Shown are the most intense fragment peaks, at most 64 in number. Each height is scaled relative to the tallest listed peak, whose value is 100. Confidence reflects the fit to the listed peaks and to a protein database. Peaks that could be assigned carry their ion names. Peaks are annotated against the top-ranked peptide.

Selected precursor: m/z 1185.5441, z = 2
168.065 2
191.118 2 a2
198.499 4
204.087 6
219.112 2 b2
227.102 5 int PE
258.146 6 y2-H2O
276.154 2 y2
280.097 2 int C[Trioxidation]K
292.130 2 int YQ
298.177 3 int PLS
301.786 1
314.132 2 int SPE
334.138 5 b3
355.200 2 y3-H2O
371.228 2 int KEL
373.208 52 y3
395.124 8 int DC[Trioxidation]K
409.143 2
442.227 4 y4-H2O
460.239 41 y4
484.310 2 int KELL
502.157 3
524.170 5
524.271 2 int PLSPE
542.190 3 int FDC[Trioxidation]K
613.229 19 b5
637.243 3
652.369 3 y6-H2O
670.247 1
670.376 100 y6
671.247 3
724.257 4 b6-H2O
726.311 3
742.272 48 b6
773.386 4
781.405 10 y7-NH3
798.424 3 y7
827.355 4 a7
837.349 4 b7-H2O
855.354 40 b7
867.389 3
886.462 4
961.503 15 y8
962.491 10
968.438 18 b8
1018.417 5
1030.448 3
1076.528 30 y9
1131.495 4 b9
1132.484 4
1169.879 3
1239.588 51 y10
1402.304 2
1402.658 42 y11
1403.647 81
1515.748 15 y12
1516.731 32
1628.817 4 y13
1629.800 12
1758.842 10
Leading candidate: AFDC[Trioxidation]KELLYYDYQPLSPEK
Certainty: doubtful, 30%
Close rivals: another sequence or form, leaning, 70%
Precursor neutral mass: 2369.074 Da

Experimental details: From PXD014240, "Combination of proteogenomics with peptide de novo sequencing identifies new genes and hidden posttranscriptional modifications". Sample from Sordaria macrospora. Recorded for this sample: strain: R19027 (wild type); genotype: wild type; genome: PRJNA391581; material: mycelium; time: 7 days; medium: BMM liquid medium; method: trypsin digestion, pH 8. Enzyme used for proteolysis: trypsin.